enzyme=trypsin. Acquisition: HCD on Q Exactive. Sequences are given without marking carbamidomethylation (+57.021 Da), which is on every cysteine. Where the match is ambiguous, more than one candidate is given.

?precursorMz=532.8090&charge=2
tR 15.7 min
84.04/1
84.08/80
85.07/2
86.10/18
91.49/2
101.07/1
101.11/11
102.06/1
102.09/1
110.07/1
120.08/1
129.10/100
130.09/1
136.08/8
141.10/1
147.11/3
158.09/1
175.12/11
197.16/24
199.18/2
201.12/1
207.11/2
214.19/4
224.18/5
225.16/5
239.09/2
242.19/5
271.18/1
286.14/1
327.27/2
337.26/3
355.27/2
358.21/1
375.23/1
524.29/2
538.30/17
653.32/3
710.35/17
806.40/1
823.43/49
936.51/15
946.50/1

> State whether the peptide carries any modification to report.
No reportable modification.

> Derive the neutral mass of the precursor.
Computed: 1063.603 Da. Method: (m/z − 1.00728) × 2.

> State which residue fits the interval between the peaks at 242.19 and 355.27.
Peak-to-peak difference 113.08; matches leucine or isoleucine (L/I), residue mass 113.08.

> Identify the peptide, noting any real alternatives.
  KILGDYSIR (99%)

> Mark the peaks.
84.08,K-NH3 immonium
86.10,L/I immonium
101.11,a1
136.08,Y immonium
158.09,y1-NH3
175.12,y1
201.12,internal SI
214.19,a2
224.18,b2-H2O
225.16,b2-NH3
242.19,b2
271.18,y2-NH3
286.14,internal LGD
327.27,a3
337.26,b3-H2O
355.27,b3
358.21,y3-NH3
375.23,y3
524.29,parent-NH3++
538.30,y4
653.32,y5
710.35,y6
806.40,y7-NH3
823.43,y7
936.51,y8

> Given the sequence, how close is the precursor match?
Error in ppm: +0.8 (calculated m/z 532.8086).

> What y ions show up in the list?
y1, y3, y4, y5, y6, y7 and y8.